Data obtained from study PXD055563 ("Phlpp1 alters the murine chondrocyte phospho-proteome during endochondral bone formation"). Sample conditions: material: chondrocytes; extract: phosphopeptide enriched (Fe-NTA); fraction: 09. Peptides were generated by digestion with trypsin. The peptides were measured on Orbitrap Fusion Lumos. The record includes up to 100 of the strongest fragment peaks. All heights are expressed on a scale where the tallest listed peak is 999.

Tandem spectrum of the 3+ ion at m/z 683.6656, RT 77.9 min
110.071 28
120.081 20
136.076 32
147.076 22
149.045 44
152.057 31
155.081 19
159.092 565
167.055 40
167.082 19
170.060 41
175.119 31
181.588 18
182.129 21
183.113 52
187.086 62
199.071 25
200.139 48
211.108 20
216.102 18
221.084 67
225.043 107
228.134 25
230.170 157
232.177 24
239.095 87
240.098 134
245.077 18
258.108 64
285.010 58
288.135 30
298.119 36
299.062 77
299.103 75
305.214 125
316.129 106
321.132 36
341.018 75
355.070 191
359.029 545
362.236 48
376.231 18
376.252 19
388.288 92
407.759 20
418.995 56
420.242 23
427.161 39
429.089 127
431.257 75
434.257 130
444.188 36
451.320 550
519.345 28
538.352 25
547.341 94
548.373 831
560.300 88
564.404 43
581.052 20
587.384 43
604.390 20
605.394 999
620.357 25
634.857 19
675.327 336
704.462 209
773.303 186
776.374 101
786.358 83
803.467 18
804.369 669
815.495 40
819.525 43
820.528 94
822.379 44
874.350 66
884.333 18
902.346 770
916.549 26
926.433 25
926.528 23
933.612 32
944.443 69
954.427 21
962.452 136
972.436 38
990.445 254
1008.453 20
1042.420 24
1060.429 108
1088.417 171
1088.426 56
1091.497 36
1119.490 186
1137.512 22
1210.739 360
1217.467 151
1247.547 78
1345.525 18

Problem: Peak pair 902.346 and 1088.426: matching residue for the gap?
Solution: The distance between the peaks is 186.080, which fits the residue mass of tryptophan (W), 186.079.

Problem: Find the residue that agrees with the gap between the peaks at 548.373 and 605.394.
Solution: Observed 57.021, residue mass 57.021, matched to glycine (G).

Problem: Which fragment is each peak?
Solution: 451.32 y1+ +K[TMTpro], 548.37 y2+ +P, 605.39 y3+ +G, 704.46 y4+ +V, 362.24 b1+ +[TMTpro]-G, 773.30 b4+ +S[Phospho]ED, 902.35 b5+ +E, 1088.43 b6+ +W, 1217.47 b7+ +E, 1345.53 b8+ +Q, 587.38 y3-H2O+, 815.50 y5-NH3+, 431.26 b2-H3PO4+, 560.30 b3-H3PO4+, 675.33 b4-H3PO4+, 804.37 b5-H3PO4+, 884.33 b5-H2O+, 990.45 b6-H3PO4+, 1119.49 b7-H3PO4+, 1247.55 b8-H3PO4+, 874.35 a5+, 1060.43 a6+, 155.08 int GP, 200.14 int QV-CO, 228.13 int QV, 240.10 int EQ-H2O, 245.08 int ED, 258.11 int EQ, 288.14 int EW-CO, 298.12 int EW-H2O, 316.13 int EW, 444.19 int WEQ, 159.09 imm W, 305.21 cleaved tag

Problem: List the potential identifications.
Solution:
1. [TMTpro]-GS[Phospho]EDEWEQVGPK[TMTpro] (0.99)

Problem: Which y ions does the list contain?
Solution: y1, y2, y3 and y4.

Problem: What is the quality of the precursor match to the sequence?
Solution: m/z (calc) = 683.6656; error = 0.0 ppm.

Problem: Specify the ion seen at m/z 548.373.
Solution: That's y2+ at m/z 548.373, in other words the last 2 residues (PK), charge 1+.